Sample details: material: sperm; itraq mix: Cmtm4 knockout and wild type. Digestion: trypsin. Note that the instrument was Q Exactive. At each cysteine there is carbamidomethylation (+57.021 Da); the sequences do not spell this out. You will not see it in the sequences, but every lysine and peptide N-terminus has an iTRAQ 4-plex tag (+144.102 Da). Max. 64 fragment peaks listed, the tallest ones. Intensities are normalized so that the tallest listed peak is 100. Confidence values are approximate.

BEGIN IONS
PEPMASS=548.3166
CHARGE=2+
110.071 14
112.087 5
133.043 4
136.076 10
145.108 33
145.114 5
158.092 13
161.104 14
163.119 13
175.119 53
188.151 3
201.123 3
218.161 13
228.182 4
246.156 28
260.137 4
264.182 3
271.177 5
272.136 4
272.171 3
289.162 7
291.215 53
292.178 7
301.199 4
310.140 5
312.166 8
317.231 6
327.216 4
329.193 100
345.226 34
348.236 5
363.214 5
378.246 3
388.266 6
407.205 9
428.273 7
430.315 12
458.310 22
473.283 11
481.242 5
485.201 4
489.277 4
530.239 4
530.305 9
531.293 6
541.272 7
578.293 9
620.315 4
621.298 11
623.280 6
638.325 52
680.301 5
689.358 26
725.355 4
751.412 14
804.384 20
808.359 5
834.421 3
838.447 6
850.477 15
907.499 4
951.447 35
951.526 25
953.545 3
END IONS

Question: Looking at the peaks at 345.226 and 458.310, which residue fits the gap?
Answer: The observed gap, 113.084, agrees with the residue mass of leucine or isoleucine (L/I), 113.084.

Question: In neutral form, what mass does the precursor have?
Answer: 1094.619 Da, from (m/z − 1.00728) × 2.

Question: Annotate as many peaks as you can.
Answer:
m/z 329.193: y3
m/z 175.119: y1
m/z 638.325: y6
m/z 345.226: b2
m/z 145.108: intact tag
m/z 246.156: b1
m/z 458.310: b3
m/z 850.477: y8
m/z 751.412: y7
m/z 158.092: y1-NH3
m/z 218.161: a1
m/z 430.315: a3
m/z 621.298: y6-NH3
m/z 312.166: y3-NH3
m/z 541.272: y5
m/z 317.231: a2
m/z 112.087: immonium R-NH3
m/z 310.140: int(PPD)
m/z 327.216: b2-H2O
m/z 620.315: y6-H2O
m/z 272.171: y2

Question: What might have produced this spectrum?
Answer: TVLPPDGPR
Reliability: 0.99

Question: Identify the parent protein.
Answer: Serotransferrin (Tf, Q921I1), residues 47 to 55; the same sequence is also encoded elsewhere (other genes: 1).

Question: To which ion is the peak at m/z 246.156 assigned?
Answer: The peak at m/z 246.156 comes from b1, that is, the first residue (T), charge 1+.